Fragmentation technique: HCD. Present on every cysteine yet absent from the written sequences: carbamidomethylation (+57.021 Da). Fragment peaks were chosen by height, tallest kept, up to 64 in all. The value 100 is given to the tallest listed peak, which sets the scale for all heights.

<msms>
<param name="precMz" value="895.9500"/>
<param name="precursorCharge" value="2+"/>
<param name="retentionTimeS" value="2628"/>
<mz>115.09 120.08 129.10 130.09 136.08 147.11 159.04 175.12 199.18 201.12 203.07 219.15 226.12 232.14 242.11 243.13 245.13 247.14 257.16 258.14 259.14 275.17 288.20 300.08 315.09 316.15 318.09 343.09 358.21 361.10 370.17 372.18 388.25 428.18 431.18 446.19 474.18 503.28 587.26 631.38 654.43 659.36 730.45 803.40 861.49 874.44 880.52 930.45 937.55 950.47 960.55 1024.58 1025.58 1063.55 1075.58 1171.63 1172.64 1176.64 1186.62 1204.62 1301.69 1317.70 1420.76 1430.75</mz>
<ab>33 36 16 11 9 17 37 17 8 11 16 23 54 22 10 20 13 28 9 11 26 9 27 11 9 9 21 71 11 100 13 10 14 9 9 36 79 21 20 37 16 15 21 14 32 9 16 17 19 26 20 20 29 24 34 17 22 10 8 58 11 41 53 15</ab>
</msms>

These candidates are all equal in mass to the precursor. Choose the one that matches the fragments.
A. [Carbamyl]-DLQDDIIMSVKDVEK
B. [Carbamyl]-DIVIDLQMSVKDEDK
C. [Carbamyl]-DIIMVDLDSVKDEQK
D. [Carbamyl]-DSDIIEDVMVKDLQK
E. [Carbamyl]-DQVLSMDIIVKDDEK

[Carbamyl]-DSDIIEDVMVKDLQK, listed as D. Matched b and y ion counts: 2 for A, 2 for B, 3 for C, 15 for D and 2 for E.

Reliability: 99%
Ions assigned:
y1-H2O: 129.10
y1-NH3: 130.09
y1: 147.11
b1: 159.04
int SD: 203.07
int IE: 243.13
y2-H2O: 257.16
y2-NH3: 258.14
y2: 275.17
int SDI: 316.15
b3-H2O: 343.09
b3: 361.10
y3: 388.25
a4: 446.19
b4: 474.18
y4: 503.28
y5: 631.38
y11^2: 659.36
y6: 730.45
y7: 861.49
y8: 960.55
y9: 1075.58
y10-H2O: 1186.62
y10: 1204.62
y11: 1317.70
Probable co-eluting peptide: SGPQPFLLFANSQDIR (2+, m/z 895.47): y1 175.12, b3 242.11, y2 288.20, b4 370.17, y7 803.40, y8 950.47, y9 1063.55, y10 1176.64, y12 1420.76